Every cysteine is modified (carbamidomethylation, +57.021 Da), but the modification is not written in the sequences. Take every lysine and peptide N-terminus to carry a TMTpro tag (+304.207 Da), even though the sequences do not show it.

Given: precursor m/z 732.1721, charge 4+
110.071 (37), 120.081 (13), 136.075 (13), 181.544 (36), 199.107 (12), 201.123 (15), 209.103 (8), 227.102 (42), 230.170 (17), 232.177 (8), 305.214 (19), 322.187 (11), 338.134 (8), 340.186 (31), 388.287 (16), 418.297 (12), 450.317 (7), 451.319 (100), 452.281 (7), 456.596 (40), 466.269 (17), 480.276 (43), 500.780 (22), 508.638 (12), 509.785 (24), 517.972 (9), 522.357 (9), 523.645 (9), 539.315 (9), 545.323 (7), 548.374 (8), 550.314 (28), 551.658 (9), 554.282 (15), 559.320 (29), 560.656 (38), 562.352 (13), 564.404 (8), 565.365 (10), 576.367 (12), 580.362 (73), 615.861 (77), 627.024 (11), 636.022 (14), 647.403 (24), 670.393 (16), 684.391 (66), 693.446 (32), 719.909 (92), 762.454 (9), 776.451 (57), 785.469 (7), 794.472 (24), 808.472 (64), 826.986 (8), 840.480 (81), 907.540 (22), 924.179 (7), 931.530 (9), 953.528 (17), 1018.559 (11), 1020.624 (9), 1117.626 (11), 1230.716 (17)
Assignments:
H immonium	110.071
F immonium	120.081
internal PE-CO	199.107
internal HA	209.103
internal PE	227.102
tag ion	305.214
internal IHA	322.187
internal PEL	340.186
y1+	451.319
b10+++	456.596
b6++	466.269
b11+++	480.276
b7-H2O++	500.780
b7++	509.785
b12+++	517.972
a3+	548.374
b8-H2O++	550.314
internal PELVD	554.282
b8++	559.320
b13+++	560.656
y2-H2O+	562.352
b3+	576.367
y2+	580.362
b9++	615.861
b15+++	636.022
b4+	647.403
b10++	684.391
y3+	693.446
b11++	719.909
b12++	776.451
b5+	794.472
y4+	808.472
b13++	840.480
y5+	907.540
b6+	931.530
b15++	953.528
b7+	1018.559
y6+	1020.624
b8+	1117.626
b9+	1230.716
Possible identities:
#1 TGLAFHSVIHAIQPELVDLEK [very high]
PTMs: only the fixed ones | Formula: C122[13C]14H219N29[15N]4O37 | Theoretical neutral mass: 2924.6621 Da | Mass error: -0.9 ppm | Bond coverage: 17 of 20 | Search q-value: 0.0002 | Protein's organism: Mus musculus

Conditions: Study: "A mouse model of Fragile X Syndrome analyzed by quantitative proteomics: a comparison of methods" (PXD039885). Sampled organism(s): Mus musculus. Experimental condition: material: cerebellum; tmt mix: wild type and Fmr1 knockout. Protease for the digest: trypsin. Instrument: Orbitrap Eclipse (fragmentation by HCD).